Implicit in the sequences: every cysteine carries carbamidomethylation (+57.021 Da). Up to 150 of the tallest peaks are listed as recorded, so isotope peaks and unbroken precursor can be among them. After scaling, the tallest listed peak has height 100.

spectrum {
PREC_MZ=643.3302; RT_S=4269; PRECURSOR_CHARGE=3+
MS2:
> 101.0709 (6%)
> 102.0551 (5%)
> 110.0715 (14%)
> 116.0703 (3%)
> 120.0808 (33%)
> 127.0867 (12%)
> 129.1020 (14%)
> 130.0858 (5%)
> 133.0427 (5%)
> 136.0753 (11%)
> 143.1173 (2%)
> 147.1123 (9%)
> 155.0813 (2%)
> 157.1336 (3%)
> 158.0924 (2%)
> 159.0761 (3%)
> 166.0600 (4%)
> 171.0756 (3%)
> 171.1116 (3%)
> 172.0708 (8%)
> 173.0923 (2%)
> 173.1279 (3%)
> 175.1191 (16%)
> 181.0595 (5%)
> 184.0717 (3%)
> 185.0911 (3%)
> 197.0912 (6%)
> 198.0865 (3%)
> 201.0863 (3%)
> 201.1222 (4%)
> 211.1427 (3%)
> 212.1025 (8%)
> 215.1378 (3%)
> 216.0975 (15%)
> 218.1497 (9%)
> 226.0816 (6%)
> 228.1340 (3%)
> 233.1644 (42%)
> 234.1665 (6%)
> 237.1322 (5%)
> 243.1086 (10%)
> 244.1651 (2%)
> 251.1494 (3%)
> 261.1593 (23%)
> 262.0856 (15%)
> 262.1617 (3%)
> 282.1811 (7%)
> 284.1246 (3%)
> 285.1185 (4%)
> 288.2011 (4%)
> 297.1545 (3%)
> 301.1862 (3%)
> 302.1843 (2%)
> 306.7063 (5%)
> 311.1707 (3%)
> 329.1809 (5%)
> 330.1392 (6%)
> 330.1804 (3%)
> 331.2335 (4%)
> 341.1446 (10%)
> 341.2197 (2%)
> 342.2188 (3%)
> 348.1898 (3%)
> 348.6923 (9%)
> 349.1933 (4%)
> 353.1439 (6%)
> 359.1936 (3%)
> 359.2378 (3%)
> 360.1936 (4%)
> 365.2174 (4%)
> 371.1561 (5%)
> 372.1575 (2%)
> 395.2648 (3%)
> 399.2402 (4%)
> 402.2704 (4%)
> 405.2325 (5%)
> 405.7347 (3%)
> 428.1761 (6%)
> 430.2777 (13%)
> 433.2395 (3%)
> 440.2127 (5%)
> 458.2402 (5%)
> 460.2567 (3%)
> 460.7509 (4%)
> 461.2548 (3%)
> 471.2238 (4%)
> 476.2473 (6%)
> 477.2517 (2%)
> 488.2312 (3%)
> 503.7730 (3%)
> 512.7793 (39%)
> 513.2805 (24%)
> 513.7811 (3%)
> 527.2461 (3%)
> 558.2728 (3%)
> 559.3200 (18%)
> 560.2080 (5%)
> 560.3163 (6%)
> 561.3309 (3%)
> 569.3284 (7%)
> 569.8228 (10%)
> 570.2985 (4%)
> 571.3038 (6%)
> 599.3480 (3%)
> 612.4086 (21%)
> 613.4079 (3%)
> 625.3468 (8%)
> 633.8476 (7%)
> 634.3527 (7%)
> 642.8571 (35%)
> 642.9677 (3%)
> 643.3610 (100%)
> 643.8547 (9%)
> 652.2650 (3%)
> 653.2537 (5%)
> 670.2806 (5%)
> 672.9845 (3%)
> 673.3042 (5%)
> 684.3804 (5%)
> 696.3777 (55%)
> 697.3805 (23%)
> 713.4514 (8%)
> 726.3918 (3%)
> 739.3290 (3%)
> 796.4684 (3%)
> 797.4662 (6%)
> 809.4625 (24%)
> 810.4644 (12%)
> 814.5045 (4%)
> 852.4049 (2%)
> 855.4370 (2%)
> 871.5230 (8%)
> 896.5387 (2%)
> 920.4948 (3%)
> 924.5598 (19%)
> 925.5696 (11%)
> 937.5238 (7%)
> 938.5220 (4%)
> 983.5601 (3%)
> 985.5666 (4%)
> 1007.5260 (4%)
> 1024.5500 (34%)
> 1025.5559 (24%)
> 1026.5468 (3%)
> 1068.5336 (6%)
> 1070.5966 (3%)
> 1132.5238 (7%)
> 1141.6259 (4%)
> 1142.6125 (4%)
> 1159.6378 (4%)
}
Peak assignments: 102.0551 [Imm-E] | 129.1020 [y1-H2O] | 130.0858 [y1-NH3] | 147.1123 [y1] | 172.0708 [b2] | 201.1222 [y2-NH3] | 218.1497 [y2] | 226.0816 [b3-NH3] | 243.1086 [b3] | 306.7063 [y6^2] | 330.1392 [b4] | 331.2335 [y3] | 399.2402 [y8-NH3^2] | 402.2704 [y4] | 571.3038 [y12-H2O^2] | 612.4086 [y6] | 613.4079 [y6 iso1] | 652.2650 [b7-H2O] | 653.2537 [b7-NH3] | 670.2806 [b7] | 713.4514 [y7] | 797.4662 [y8-NH3] | 814.5045 [y8] | 871.5230 [y9] | 985.5666 [y10] | 1141.6259 [y12-H2O] | 1142.6125 [y12-NH3] | 1159.6378 [y12]
Proposed peptide: NGASPNEVSSNGTTPLAIAK
P(correct): 0.99
Competing matches: none
Modifications: none | Calculated monoisotopic mass: 1926.9647 Da | Measured neutral mass: 1926.969 Da | Order not shown by the fragments: N1-G2, P5-E7, P15-L16

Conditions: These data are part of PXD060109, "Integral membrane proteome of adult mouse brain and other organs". Source organism: Mus musculus. The sample: genotype: wild type; material: lung; extract: integral membrane fraction (carbonate-extracted); time: adult. Enzyme used for proteolysis: trypsin.